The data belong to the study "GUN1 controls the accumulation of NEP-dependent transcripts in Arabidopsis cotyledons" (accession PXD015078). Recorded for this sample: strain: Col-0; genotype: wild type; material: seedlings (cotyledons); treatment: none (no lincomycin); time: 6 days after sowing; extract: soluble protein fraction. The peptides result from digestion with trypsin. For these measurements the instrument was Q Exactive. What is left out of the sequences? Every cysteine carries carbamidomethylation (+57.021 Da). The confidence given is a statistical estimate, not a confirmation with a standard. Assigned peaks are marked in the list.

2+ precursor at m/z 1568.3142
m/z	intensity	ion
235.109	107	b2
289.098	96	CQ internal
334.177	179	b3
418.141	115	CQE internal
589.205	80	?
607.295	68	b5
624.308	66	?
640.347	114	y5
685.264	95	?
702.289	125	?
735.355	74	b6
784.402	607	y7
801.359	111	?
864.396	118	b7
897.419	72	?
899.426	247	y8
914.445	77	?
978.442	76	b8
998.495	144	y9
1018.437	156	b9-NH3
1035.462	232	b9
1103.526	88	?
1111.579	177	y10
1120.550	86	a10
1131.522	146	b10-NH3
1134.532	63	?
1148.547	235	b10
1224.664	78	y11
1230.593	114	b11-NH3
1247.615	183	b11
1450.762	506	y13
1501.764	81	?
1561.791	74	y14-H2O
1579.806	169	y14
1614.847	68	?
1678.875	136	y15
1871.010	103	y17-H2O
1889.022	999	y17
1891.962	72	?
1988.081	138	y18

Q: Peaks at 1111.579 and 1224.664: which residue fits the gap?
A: Subtraction gives 113.085, which matches the residue mass of leucine or isoleucine (L/I) (113.084).

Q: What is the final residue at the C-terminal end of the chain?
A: Lysine, written K.

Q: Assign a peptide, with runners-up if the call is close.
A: YAVICQENGLVPIVEPEILVDGSHDIQK 99%

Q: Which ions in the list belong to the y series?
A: y5, y7, y8, y9, y10, y11, y13, y14, y15, y17 and y18.

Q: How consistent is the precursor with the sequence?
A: theoretical_mz=1568.3052; error=+5.8 ppm.